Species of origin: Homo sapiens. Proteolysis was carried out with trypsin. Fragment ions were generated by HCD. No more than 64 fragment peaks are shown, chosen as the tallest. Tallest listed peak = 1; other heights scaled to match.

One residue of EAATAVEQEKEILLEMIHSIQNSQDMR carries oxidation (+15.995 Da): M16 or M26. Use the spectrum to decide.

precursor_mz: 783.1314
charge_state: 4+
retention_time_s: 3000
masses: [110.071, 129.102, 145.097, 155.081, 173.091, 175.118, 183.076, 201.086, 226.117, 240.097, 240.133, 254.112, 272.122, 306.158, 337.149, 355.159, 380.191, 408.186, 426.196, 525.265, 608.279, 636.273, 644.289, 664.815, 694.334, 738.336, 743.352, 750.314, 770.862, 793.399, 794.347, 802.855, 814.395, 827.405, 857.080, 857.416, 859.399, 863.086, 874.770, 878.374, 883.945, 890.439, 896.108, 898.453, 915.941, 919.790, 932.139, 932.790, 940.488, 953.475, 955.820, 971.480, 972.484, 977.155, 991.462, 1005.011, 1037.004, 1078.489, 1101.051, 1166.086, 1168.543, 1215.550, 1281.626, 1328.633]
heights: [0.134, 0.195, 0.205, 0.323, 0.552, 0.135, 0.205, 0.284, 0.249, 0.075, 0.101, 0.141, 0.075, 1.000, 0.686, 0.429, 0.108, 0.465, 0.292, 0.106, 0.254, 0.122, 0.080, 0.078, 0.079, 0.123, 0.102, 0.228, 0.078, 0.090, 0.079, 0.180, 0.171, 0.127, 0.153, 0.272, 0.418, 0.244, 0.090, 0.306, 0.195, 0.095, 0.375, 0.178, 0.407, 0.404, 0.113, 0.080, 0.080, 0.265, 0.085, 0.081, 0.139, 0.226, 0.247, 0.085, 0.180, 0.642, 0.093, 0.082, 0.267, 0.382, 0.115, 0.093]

It sits on M16: EAATAVEQEKEILLEM(ox)IHSIQNSQDMR. The ions y2 at 306.158, y9 at 1078.489 and y10 at 1215.550 fit M16 and not M26.

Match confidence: firm
Assignments:
| m/z | ion |
|---|---|
| 175.118 | y1 |
| 306.158 | y2 |
| 636.273 | y5 |
| 750.314 | y6 |
| 878.374 | y7 |
| 991.462 | y8 |
| 1078.489 | y9 |
| 1215.550 | y10 |
| 608.279 | y10(2+) |
| 1328.633 | y11 |
| 664.815 | y11(2+) |
| 738.336 | y12(2+) |
| 802.855 | y13(2+) |
| 859.399 | y14(2+) |
| 915.941 | y15(2+) |
| 972.484 | y16(2+) |
| 1037.004 | y17(2+) |
| 1101.051 | y18(2+) |
| 863.086 | y21(3+) |
| 896.108 | y22(3+) |
| 919.790 | y23(3+) |
| 953.475 | y24(3+) |
| 977.155 | y25(3+) |
| 201.086 | b2 |
| 272.122 | b3 |
| 770.862 | y13-64(2+) |
| 794.347 | y13-17(2+) |
| 827.405 | y14-64(2+) |
| 883.945 | y15-64(2+) |
| 940.488 | y16-64(2+) |
| 1005.011 | y17-64(2+) |
| 183.076 | b2-18 |
| 254.112 | b3-18 |
| 355.159 | b4-18 |
| 426.196 | b5-18 |
| 525.265 | b6-18 |
| 1168.543 | b11-18 |
| 1281.626 | b12-18 |
| 173.091 | a2 |
| 110.071 | immonium H |